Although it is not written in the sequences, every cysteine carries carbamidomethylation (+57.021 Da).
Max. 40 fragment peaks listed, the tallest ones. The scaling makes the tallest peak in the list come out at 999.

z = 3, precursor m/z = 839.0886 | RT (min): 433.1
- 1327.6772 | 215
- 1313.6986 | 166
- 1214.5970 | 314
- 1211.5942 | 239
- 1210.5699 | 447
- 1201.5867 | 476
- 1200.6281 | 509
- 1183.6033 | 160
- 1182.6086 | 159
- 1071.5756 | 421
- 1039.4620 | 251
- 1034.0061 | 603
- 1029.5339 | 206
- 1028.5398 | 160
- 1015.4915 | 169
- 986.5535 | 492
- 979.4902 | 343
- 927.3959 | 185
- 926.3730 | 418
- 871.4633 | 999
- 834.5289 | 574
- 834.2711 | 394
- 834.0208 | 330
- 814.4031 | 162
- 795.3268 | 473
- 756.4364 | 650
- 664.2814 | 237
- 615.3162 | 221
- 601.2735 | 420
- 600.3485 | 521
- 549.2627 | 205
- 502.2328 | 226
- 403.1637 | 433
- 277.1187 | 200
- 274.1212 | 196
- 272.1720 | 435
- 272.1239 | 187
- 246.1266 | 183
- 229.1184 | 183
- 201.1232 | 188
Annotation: 201.12 = internal-SL, 229.12 = internal-EV, 246.13 = a2, 272.12 = internal-DGV, 272.17 = y2, 274.12 = b2, 403.16 = b3, 502.23 = b4, 600.35 = y5, 615.32 = b5, 756.44 = y7, 814.40 = b7, 871.46 = y8, 1071.58 = y10, 1182.61 = y11-H2O, 1183.60 = y11-NH3, 1200.63 = y11, 1313.70 = y12
Suggested sequence: CLEVLQASDNAIESLDGVTNLPR with an M+1 precursor
Assignment confidence: 0.80
Competing matches: CLEVLQASDN(+0.98)AIESLDGVTNLPR [0.10]
Deamidation and a 13C precursor both add about 1 Da.
Taxon: Homo sapiens; Observed mass: 2514.244 Da (M+1 peak)

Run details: Sample from Homo sapiens. The sample: material: cell lysate tryptic digest; method: 1D RP UHPLC-MS/MS, 600 min gradient. The proteins had been digested by trypsin. Fragmented using HCD.